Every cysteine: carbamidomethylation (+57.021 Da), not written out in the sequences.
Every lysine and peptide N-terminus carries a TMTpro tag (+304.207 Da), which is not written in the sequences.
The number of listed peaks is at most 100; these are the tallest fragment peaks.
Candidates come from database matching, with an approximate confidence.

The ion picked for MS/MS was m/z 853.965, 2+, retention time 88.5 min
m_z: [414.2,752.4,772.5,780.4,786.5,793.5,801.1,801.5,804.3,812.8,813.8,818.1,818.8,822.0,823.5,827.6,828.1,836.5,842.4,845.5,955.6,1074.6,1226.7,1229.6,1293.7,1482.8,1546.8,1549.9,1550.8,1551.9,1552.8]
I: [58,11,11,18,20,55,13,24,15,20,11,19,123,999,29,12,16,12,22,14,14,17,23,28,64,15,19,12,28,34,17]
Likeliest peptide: M[+15.9949]NWLTIVDAAPR (90%)
Mods: oxidation on M1
Elemental formula: C70[13C]7H124N18[15N]2O21S
Share of listed intensity explained: 8%
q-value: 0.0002
Measured neutral mass: 1705.915 Da
Residues whose order the peaks leave open: M1-L4, T5-D8, A9-R12
Ions assigned: 414.2 is y(4) | 842.4 is y(8) | 1293.7 is b(8)

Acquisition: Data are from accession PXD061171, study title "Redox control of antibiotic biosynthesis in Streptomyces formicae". The sample is from Streptomyces formicae. Sample details: material: whole-cell biomass; medium: SFM agar; time: 5 days growth. Digested with trypsin. Peptides were fragmented with CID and the spectra were recorded on Orbitrap Eclipse. Fragment masses are of low resolution, good to about 0.5 m/z.